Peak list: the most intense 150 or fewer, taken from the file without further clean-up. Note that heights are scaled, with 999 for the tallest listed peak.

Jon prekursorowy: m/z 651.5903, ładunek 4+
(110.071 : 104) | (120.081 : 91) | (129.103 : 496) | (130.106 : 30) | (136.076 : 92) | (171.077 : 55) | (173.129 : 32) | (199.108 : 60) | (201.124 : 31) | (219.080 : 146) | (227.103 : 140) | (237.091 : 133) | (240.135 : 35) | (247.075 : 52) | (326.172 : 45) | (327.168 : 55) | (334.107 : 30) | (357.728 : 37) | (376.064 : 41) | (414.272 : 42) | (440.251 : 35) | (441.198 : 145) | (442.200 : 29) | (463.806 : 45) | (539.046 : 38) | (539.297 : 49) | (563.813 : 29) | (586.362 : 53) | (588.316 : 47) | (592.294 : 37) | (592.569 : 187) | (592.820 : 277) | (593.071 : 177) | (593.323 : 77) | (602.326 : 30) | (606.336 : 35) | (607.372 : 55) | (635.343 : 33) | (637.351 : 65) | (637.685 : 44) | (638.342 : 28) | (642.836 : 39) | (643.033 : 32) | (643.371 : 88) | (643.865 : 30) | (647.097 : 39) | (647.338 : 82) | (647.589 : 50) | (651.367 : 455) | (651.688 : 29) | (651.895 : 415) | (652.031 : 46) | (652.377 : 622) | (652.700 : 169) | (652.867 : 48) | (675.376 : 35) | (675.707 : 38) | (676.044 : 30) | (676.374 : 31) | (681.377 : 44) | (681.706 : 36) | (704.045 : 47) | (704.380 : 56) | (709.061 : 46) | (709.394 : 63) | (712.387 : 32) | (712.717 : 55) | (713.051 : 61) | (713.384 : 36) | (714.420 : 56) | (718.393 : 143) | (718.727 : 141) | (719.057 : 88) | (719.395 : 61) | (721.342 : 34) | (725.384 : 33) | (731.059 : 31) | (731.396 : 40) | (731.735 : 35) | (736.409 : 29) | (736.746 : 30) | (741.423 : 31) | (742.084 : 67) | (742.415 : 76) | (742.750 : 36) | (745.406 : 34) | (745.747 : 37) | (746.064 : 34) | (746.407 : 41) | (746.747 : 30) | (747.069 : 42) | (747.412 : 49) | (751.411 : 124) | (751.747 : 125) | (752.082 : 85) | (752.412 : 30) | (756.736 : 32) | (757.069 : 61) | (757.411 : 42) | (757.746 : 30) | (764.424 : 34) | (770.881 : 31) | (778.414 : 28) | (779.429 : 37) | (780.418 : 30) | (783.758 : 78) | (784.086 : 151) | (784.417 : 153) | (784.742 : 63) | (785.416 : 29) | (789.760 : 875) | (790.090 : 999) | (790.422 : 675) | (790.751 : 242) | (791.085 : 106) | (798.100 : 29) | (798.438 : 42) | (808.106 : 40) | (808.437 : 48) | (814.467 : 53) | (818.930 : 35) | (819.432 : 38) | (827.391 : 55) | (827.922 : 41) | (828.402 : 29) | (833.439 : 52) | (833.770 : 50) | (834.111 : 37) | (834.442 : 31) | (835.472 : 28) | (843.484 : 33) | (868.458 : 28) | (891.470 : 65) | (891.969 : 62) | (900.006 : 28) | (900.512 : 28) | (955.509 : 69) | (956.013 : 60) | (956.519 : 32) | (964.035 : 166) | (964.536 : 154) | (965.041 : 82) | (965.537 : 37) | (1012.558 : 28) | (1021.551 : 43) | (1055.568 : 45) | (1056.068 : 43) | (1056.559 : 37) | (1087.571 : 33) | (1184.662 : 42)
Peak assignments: 237.09 [y2 +MS], 586.36 [b5], 357.73 [b6++ +K], 414.27 [b7++ +L], 463.81 [b8++ +V], 714.42 [b12++], 900.01 [b15++ +EKN], 964.04 [b16++ +Q], 643.03 [b16+++], 675.38 [b17+++ +P], 718.39 [b18+++ +E], 751.41 [b19+++ +V], 789.76 [b20+++ +D], 833.44 [b21+++ +M], 219.08 [y2-H2O], 334.11 [y3-H2O], 240.14 [b2-H2O], 327.17 [b3-H2O], 440.25 [b4-H2O], 955.51 [b16-NH3++], 647.10 [prec-H2O++++], 647.34 [prec-NH3++++], 868.46 [prec+++], 326.17 [internal PEV], 441.20 [internal PEVD], 442.20 [internal PEVD isotope], 647.59 [prec-NH3++++ isotope], 675.71 [b17+++ isotope], 676.04 [b17+++ 2nd isotope], 676.37 [b17+++ 3rd isotope], 718.73 [b18+++ isotope], 719.06 [b18+++ 2nd isotope], 719.40 [b18+++ 3rd isotope], 751.75 [b19+++ isotope], 752.08 [b19+++ 2nd isotope], 752.41 [b19+++ 3rd isotope], 790.09 [b20+++ isotope], 790.42 [b20+++ 2nd isotope], 790.75 [b20+++ 3rd isotope], 833.77 [b21+++ isotope], 834.11 [b21+++ 2nd isotope], 834.44 [b21+++ 3rd isotope], 900.51 [b15++ isotope], 956.01 [b16-NH3++ isotope], 956.52 [b16-NH3++ 2nd isotope], 964.54 [b16++ isotope], 965.04 [b16++ 2nd isotope], 965.54 [b16++ 3rd isotope]
Putative peptide: [+42.0106]-SKSLKKLVEESREKNQPEVDMS (0.99)
Modifications: acetylation on the N-terminus
Precursor mass error: +1.9 ppm
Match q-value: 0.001
Protein match: Ras suppressor protein 1 (RSU1, Q15404)
Location: 2-23
Measured neutral mass: 2602.332 Da
Residues whose order the peaks leave open: S1-K5, E9-R12, E13-N15

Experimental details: The study's record names Escherichia coli and Homo sapiens. Sample details: strain: A549; material: cells. No digest: the peptides were measured without adding a protease. Setup: Orbitrap Exploris 480, HCD.